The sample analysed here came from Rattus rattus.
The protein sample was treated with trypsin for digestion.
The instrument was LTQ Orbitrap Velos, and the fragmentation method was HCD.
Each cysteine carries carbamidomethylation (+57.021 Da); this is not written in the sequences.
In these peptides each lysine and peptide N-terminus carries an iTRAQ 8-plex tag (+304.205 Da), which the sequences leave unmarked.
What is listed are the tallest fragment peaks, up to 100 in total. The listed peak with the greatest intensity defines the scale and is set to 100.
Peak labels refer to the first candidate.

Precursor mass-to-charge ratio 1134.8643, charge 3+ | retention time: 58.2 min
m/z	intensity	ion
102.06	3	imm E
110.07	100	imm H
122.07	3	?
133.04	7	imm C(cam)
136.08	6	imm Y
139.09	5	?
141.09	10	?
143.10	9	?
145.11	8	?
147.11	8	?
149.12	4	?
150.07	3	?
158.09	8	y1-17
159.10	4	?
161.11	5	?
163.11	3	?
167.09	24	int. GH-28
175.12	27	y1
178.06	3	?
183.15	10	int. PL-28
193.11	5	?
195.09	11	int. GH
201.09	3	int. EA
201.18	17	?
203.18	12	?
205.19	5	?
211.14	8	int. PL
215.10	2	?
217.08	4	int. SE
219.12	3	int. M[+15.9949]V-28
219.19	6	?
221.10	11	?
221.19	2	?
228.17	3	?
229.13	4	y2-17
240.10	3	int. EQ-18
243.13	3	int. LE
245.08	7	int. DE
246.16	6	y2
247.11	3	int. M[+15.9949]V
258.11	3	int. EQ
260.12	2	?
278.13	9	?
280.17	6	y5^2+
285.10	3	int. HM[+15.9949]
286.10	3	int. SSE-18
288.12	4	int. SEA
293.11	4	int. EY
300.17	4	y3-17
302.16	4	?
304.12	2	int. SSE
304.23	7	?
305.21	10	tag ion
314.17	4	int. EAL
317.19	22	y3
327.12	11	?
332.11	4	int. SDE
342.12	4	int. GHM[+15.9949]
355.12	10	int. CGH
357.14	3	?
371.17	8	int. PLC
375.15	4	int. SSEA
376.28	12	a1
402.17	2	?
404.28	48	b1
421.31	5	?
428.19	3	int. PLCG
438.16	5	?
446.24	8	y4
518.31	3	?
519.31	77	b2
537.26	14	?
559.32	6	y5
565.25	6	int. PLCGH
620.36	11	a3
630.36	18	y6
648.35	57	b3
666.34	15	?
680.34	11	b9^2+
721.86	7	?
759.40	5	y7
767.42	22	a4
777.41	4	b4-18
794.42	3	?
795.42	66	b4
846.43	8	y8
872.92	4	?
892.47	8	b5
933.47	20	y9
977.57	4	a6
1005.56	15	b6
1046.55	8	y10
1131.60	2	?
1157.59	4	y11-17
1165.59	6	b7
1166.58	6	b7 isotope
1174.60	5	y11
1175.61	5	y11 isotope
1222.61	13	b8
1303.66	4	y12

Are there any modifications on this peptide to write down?
Yes, report oxidation on M10.

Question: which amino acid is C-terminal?
Arginine (R).

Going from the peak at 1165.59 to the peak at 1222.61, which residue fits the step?
The gap is 57.02, which matches glycine (G), residue mass 57.02.

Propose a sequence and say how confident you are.
VDEFPLCGHM[+15.9949]VSDEYEQLSSEALEAAR
Reliability: 99%

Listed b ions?
b1, b2, b3, b4, b5, b6, b7, b8 and b9.

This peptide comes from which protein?
Large ribosomal subunit protein uL16 (Rpl10, Q6PDV7, Rattus norvegicus), residues 43 to 69; it is shared, with other genes numbering 1.